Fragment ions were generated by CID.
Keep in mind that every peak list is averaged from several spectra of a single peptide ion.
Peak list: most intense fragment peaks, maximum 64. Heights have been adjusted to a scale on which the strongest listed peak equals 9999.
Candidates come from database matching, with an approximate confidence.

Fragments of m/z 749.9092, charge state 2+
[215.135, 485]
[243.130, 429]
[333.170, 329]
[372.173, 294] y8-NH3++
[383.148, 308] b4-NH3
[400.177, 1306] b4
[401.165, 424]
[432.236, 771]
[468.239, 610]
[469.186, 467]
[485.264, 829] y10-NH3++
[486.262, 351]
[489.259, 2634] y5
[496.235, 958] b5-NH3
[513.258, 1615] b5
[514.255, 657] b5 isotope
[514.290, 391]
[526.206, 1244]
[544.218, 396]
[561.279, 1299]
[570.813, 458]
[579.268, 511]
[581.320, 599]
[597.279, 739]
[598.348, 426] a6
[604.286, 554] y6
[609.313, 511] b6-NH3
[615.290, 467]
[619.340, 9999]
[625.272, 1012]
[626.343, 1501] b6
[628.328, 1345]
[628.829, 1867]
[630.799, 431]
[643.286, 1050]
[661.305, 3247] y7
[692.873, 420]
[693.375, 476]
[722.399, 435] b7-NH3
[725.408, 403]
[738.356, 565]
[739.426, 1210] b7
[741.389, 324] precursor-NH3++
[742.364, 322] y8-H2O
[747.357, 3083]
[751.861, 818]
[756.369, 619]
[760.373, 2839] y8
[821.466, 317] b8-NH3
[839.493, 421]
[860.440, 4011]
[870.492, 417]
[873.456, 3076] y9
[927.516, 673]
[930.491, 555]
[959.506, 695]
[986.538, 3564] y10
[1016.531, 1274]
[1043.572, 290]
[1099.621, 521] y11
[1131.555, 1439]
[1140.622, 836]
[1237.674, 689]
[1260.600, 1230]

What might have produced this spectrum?
1. GDINILLVGDPGTSK	99%

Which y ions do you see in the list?
y5, y6, y7, y8, y9, y10 and y11.

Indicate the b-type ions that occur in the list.
b4, b5, b6 and b7.

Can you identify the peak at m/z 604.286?
m/z: 604.286 | Ion: y6 | Description: the last 6 residues (DPGTSK), charge 1+